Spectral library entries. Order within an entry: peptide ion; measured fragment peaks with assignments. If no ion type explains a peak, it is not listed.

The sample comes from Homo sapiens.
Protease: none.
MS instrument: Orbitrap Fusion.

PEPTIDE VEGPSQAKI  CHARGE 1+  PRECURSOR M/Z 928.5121
m/z 911.485 intensité 13 [parent-NH3]
m/z 910.498 intensité 18 [parent-H2O]
m/z 829.443 intensité 24 [y8]
m/z 811.434 intensité 14 [y8-H2O]
m/z 797.417 intensité 14 [b8]
m/z 780.394 intensité 4 [b8-NH3]
m/z 700.399 intensité 100 [y7]
m/z 683.374 intensité 9 [y7-NH3]
m/z 682.394 intensité 7 [y7-H2O]
m/z 669.321 intensité 30 [b7]
m/z 652.295 intensité 9 [b7-NH3]
m/z 651.312 intensité 14 [b7-H2O]
m/z 643.380 intensité 32 [y6]
m/z 641.327 intensité 3 [a7]
m/z 625.374 intensité 4 [y6-H2O]
m/z 598.285 intensité 15 [b6]
m/z 581.259 intensité 6 [b6-NH3]
m/z 580.275 intensité 13 [b6-H2O]
m/z 546.325 intensité 6 [y5]
m/z 512.283 intensité 19 [int PSQAK]
m/z 459.293 intensité 15 [y4]
m/z 452.216 intensité 15 [b5-H2O]
m/z 442.267 intensité 16 [y4-NH3]
m/z 441.283 intensité 12 [y4-H2O]
m/z 384.189 intensité 23 [int PSQA]
m/z 383.193 intensité 3 [b4]
m/z 370.172 intensité 40 [int GPSQ]
m/z 331.234 intensité 11 [y3]
m/z 313.151 intensité 43 [int PSQ]
m/z 295.140 intensité 26 [int PSQ-H2O]
m/z 286.140 intensité 22 [b3]
m/z 260.197 intensité 20 [y2]
m/z 242.114 intensité 18 [int GPS]
m/z 229.118 intensité 7 [b2]
m/z 224.103 intensité 12 [int GPS-H2O]
Confidence in the match: almost certain

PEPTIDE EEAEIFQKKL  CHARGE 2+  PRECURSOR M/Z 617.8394
m/z 976.587 intensité 57 [y8]
m/z 905.550 intensité 39 [y7]
m/z 776.505 intensité 20 [y6]
m/z 663.419 intensité 100 [y5]
m/z 608.838 intensité 24 [parent-H2O++]
m/z 532.327 intensité 15 [int FQKK]
m/z 499.323 intensité 8 [y4-NH3]
m/z 488.796 intensité 12 [y8++]
m/z 459.172 intensité 7 [b4]
m/z 444.274 intensité 10 [y7-H2O++]
m/z 441.161 intensité 55 [b4-H2O]
m/z 389.219 intensité 16 [int IFQ]
m/z 388.293 intensité 53 [y3]
m/z 332.214 intensité 8 [y5++]
m/z 330.130 intensité 11 [b3]
m/z 314.172 intensité 14 [int AEI]
m/z 312.120 intensité 59 [b3-H2O]
m/z 276.135 intensité 62 [int FQ]
m/z 261.161 intensité 8 [int IF]
m/z 260.198 intensité 35 [y2]
m/z 259.093 intensité 40 [b2]
m/z 257.198 intensité 35 [int KK]
m/z 257.161 intensité 12 [int QK]
m/z 243.135 intensité 8 [int EI]
m/z 241.082 intensité 46 [b2-H2O]
m/z 231.098 intensité 47 [a2]
m/z 201.087 intensité 76 [int EA]
m/z 173.092 intensité 8 [int EA-CO]
m/z 132.102 intensité 5 [y1]
m/z 120.081 intensité 23 [imm. F]
m/z 102.055 intensité 35 [a1]
m/z 101.071 intensité 7 [imm. Q]
Confidence in the match: almost certain

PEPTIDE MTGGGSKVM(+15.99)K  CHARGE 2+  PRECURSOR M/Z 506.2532
m/z 880.456 intensité 74 [y9]
m/z 862.450 intensité 2 [y9-H2O]
m/z 816.459 intensité 57 [y9-CH4SO]
m/z 779.410 intensité 82 [y8]
m/z 761.399 intensité 6 [y8-H2O]
m/z 722.390 intensité 21 [y7]
m/z 718.361 intensité 2 [b8]
m/z 715.411 intensité 100 [y8-CH4SO]
m/z 700.345 intensité 2 [b8-H2O]
m/z 665.366 intensité 9 [y6]
m/z 658.388 intensité 18 [y7-CH4SO]
m/z 608.345 intensité 4 [y5]
m/z 601.368 intensité 6 [y6-CH4SO]
m/z 544.346 intensité 2 [y5-CH4SO]
m/z 521.313 intensité 3 [y4]
m/z 497.247 intensité 4 [parent-H2O++]
m/z 474.254 intensité 3 [parent-CH4SO++]
m/z 457.313 intensité 3 [y4-CH4SO]
m/z 393.218 intensité 11 [y3]
m/z 390.208 intensité 16 [y8++]
m/z 381.207 intensité 1 [y8-H2O++]
m/z 372.225 intensité 3 [int GSKV]
m/z 361.697 intensité 6 [y7++]
m/z 330.178 intensité 1 [int GGSK]
m/z 329.699 intensité 2 [y7-CH4SO++]
m/z 329.219 intensité 3 [y3-CH4SO]
m/z 294.148 intensité 9 [y2]
m/z 273.156 intensité 1 [int GSK]
m/z 272.107 intensité 5 [b3-H2O]
m/z 259.104 intensité 4 [int GGGS]
m/z 233.096 intensité 17 [b2]
m/z 230.150 intensité 4 [y2-CH4SO]
m/z 216.098 intensité 2 [int TGG]
m/z 215.085 intensité 5 [b2-H2O]
m/z 205.101 intensité 41 [a2]
m/z 147.113 intensité 11 [y1]
m/z 129.103 intensité 30 [y1-H2O]
m/z 104.053 intensité 32 [imm. M]
Confidence in the match: almost certain

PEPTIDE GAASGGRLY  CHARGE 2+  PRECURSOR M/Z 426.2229
m/z 723.380 intensité 32 [y7]
m/z 705.366 intensité 7 [y7-H2O]
m/z 652.342 intensité 100 [y6]
m/z 565.309 intensité 64 [y5]
m/z 557.282 intensité 6 [b7]
m/z 508.291 intensité 12 [y4]
m/z 358.182 intensité 7 [int SGGR]
m/z 271.151 intensité 5 [int GGR]
m/z 200.103 intensité 6 [b3]
m/z 182.081 intensité 12 [y1]
m/z 136.076 intensité 17 [imm. Y]
m/z 129.066 intensité 34 [b2]
m/z 112.087 intensité 6 [imm. R-NH3]
Confidence in the match: almost certain

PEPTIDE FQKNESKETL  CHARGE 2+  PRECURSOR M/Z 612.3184
m/z 973.469 intensité 14 [b8-H2O]
m/z 948.502 intensité 73 [y8]
m/z 930.486 intensité 14 [y8-H2O]
m/z 820.404 intensité 25 [y7]
m/z 688.354 intensité 6 [y6-H2O]
m/z 647.320 intensité 6 [b5]
m/z 577.321 intensité 18 [y5]
m/z 490.288 intensité 5 [y4]
m/z 459.222 intensité 6 [int KNES]
m/z 345.176 intensité 5 [y6-NH3++]
m/z 276.134 intensité 45 [b2]
m/z 259.108 intensité 19 [b2-NH3]
m/z 244.093 intensité 17 [int NE]
m/z 233.150 intensité 27 [y2]
m/z 216.134 intensité 11 [int SK]
m/z 132.102 intensité 16 [y1]
m/z 120.081 intensité 100 [imm. F]
m/z 102.055 intensité 3 [imm. E]
Confidence in the match: almost certain